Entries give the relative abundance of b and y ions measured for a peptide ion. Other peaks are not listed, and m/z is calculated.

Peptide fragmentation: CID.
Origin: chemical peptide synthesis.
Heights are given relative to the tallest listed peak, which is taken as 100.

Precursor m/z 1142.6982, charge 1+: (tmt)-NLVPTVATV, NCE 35
344.213 9 b1
457.297 29 b2
556.366 100 b3
587.340 7 y6
653.418 1 b4
686.408 2 y7
754.466 10 b5
853.534 38 b6
924.572 37 b7
1025.619 26 b8

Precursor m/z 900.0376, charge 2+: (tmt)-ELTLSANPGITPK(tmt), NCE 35
359.213 12 b1
376.276 21 y1
472.297 17 b2
473.328 83 y2
557.327 2 y9^2
573.345 25 b3
574.376 35 y3
613.869 1 y10^2
686.429 24 b4
687.460 10 y4
744.482 9 y5
773.461 32 b5
841.534 100 y6
844.498 29 b6
955.577 20 y7
958.541 94 b7
1026.615 17 y8
1055.593 4 b8
1112.615 10 b9
1113.646 26 y9
1225.699 30 b10
1226.731 23 y10
1326.747 28 b11
1327.778 23 y11
1440.862 6 y12

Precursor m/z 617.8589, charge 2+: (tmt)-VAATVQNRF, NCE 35
322.187 4 y2
329.239 43 b1
382.706 4 y6^2
400.276 32 b2
436.230 4 y3
471.313 29 b3
535.319 43 b8^2
564.289 9 y4
572.361 38 b4
663.357 10 y5
671.429 32 b5
764.405 23 y6
799.488 34 b6
835.442 36 y7
906.479 100 y8
913.530 11 b7